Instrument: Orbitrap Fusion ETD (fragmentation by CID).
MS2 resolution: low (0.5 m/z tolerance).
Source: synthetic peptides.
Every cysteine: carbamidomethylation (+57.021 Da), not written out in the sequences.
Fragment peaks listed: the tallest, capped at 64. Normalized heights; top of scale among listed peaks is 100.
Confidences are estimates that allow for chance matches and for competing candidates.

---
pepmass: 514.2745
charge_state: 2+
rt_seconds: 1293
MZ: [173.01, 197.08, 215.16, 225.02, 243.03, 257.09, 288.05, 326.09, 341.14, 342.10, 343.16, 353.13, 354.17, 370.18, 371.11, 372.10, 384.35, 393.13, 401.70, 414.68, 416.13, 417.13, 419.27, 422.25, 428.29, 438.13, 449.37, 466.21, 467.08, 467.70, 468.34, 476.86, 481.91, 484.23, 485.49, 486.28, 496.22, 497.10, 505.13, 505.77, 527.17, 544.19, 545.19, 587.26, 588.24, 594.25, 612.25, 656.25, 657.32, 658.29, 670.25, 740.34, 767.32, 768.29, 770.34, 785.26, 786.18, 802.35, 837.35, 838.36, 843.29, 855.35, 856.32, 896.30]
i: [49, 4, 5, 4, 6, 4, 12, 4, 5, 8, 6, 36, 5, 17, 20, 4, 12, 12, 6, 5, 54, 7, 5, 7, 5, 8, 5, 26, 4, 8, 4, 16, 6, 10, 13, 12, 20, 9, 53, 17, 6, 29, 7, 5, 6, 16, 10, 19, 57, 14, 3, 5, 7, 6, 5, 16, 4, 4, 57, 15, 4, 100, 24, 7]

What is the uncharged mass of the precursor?
Mass (neutral) 1026.534 Da, computed as (m/z − 1.00728) × 2.

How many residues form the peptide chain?
Residues: 9.

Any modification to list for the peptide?
The answer is no.

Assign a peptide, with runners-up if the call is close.
1) EIQLQKDPG | 0.99

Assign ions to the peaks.
y2 = 173.01, a2 = 215.16, b2-H2O = 225.02, b2 = 243.03, y3 = 288.05, b3-H2O = 353.13, b3 = 371.11, b3 M+1 = 372.10, y7++ = 393.13, y4 = 416.13, y4 M+1 = 417.13, b4-H2O = 466.21, b8++ = 476.86, b4 = 484.23, p-H2O++ = 505.13, y5-NH3 = 527.17, y5 = 544.19, y5 M+1 = 545.19, b5-H2O = 594.25, b5 = 612.25, y6 = 657.32, y6 M+1 = 658.29, b6 = 740.34, y7-H2O = 767.32, y7 = 785.26, y7 M+1 = 786.18, b7-H2O = 837.35, b7 = 855.35, b7 M+1 = 856.32

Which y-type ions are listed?
y2, y3, y4, y5, y6 and y7.